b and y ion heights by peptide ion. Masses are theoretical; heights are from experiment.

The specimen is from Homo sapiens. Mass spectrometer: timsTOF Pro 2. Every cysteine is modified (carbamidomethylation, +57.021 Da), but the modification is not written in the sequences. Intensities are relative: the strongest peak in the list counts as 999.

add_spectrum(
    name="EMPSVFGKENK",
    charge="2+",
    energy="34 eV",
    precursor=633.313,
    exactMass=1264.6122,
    msms=[(390.198,312,"y3"),(518.293,796,"y4"),(575.315,343,"y5"),(722.383,796,"y6"),(821.452,843,"y7"),(908.484,375,"y8"),(1005.536,999,"y9")]
)

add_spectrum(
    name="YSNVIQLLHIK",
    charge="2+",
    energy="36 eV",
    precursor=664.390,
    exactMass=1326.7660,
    msms=[(260.197,231,"y2"),(365.146,120,"b3"),(397.256,426,"y3"),(464.214,647,"b4"),(510.340,333,"y4"),(623.424,500,"y5"),(705.357,185,"b6"),(751.482,999,"y6"),(864.567,92,"y7"),(963.635,120,"y8"),(1068.584,398,"b9"),(1077.678,426,"y9"),(1164.710,527,"y10")]
)

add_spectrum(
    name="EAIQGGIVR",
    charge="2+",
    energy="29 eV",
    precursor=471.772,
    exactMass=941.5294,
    msms=[(201.087,169,"b2"),(274.187,124,"y2"),(387.271,308,"y3"),(444.293,323,"y4"),(501.314,855,"y5"),(629.373,999,"y6"),(742.457,328,"y7"),(813.494,60,"y8")]
)

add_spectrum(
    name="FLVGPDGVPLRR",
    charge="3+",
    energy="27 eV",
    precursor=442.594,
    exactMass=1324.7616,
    msms=[(261.160,999,"b2"),(271.182,814,"y4(2+)"),(349.227,913,"y6(2+)"),(406.741,342,"y7(2+)"),(455.267,942,"y8(2+)"),(483.778,871,"y9(2+)"),(533.312,328,"y10(2+)"),(541.357,642,"y4"),(589.854,414,"y11(2+)"),(697.447,642,"y6"),(812.474,357,"y7"),(966.548,314,"y9")]
)

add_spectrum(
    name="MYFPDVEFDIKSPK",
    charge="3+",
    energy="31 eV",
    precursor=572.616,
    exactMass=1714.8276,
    msms=[(244.166,348,"y2"),(295.111,666,"b2"),(331.198,666,"y3"),(459.293,363,"y4"),(531.795,741,"y9(2+)"),(572.377,802,"y5"),(589.309,696,"y10(2+)"),(637.835,999,"y11(2+)"),(687.404,394,"y6"),(711.369,166,"y12(2+)"),(834.472,318,"y7"),(963.515,394,"y8"),(1062.583,545,"y9"),(1177.610,363,"y10"),(1274.663,726,"y11")]
)

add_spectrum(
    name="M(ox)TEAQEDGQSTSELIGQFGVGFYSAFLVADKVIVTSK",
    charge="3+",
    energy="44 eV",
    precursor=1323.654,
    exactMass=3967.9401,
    msms=[(449.170,771,"b4"),(577.229,157,"b5"),(1001.056,428,"y19(2+)"),(1138.620,314,"y21(2+)"),(1167.131,999,"y22(2+)"),(1194.458,371,"b11"),(1482.292,343,"y28(2+)"),(1574.832,471,"y30(2+)"),(1696.867,300,"y32(2+)")]
)

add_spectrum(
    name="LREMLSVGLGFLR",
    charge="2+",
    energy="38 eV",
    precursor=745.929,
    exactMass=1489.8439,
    msms=[(288.203,162,"y2"),(399.235,514,"b3"),(492.293,852,"y4"),(530.276,426,"b4"),(605.377,999,"y5"),(662.398,455,"y6"),(730.392,426,"b6"),(761.467,573,"y7"),(848.499,455,"y8"),(999.566,147,"b9"),(1056.587,823,"b10"),(1092.623,588,"y10"),(1203.655,382,"b11"),(1221.666,543,"y11"),(1316.740,176,"b12")]
)

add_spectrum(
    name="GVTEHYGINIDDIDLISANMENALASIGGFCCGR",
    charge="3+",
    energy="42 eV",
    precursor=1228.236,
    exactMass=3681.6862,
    msms=[(232.140,480,"y2"),(392.171,79,"y3"),(524.246,503,"b5"),(552.202,598,"y4"),(657.802,79,"b12(2+)"),(691.819,307,"y13(2+)"),(699.270,181,"y5"),(714.344,212,"b13(2+)"),(756.292,94,"y6"),(813.313,999,"y7"),(828.399,205,"b15(2+)"),(857.415,236,"b8"),(878.882,87,"y16(2+)"),(884.941,291,"b16(2+)"),(926.397,322,"y8"),(928.457,385,"b17(2+)"),(957.916,433,"y18(2+)"),(1013.429,637,"y9"),(1014.458,87,"y19(2+)"),(1020.997,212,"b19(2+)"),(1071.000,102,"y20(2+)"),(1084.466,535,"y10"),(1084.542,165,"b10"),(1086.518,354,"b20(2+)"),(1128.514,173,"y21(2+)"),(1151.039,102,"b21(2+)"),(1197.550,354,"y11"),(1208.060,205,"b22(2+)"),(1243.579,205,"b23(2+)"),(1300.121,378,"b24(2+)"),(1335.639,385,"b25(2+)"),(1379.155,433,"b26(2+)"),(1382.630,173,"y13"),(1427.680,181,"b13"),(1435.698,480,"b27(2+)"),(1464.208,102,"b28(2+)"),(1492.719,181,"b29(2+)"),(1511.673,173,"y14"),(1542.707,79,"b14"),(1566.253,260,"b30(2+)"),(1648.760,87,"y30(2+)"),(1655.791,94,"b15")]
)